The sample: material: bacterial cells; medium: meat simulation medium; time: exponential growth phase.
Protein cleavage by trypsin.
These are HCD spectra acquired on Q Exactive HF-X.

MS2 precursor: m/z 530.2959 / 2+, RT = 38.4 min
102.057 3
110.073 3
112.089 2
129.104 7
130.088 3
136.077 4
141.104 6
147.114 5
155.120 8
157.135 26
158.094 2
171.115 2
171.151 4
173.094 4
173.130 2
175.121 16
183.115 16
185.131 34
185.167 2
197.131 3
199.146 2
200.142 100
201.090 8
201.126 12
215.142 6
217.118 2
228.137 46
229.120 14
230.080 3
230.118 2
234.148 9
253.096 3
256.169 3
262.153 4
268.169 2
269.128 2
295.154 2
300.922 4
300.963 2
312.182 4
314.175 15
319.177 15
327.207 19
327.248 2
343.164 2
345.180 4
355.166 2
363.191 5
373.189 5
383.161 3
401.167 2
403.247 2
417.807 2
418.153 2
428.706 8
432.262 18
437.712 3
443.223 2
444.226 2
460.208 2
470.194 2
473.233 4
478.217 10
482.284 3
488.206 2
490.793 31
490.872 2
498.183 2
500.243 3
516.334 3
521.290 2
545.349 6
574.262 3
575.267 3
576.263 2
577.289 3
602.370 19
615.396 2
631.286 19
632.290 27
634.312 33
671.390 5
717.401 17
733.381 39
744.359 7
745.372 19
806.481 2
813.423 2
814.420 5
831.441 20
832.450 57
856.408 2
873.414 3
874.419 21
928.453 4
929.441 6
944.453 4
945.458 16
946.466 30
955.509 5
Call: NIVVGVDESK (99%)
Formula: C45H78N12O17; Theoretical neutral mass: 1058.5608 Da; Bond coverage: 8 of 9; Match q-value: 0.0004; Order taken from the database: N1-I2
Labelled peaks:
a2 200.142
y8 832.450
b2 228.137
y7 733.381
y6 634.312
b3 327.207
y4 478.217
y2 234.148
y1-18 129.104
y1 147.114
y3 363.191
y3-18 345.180
y5 577.289
imm. E 102.057
int VVG 256.169
y1-17 130.088
y2-17 217.118
y4-18 460.208
precursor-18^2+ 521.290
Likely also present: IDNDGILGSR [z=2] - y1 175.121, b2 229.120, y2 262.153, y3 319.177, b3 343.164, y4 432.262, y5 545.349, y6 602.370, y7 717.401, y8 831.441, y9 946.466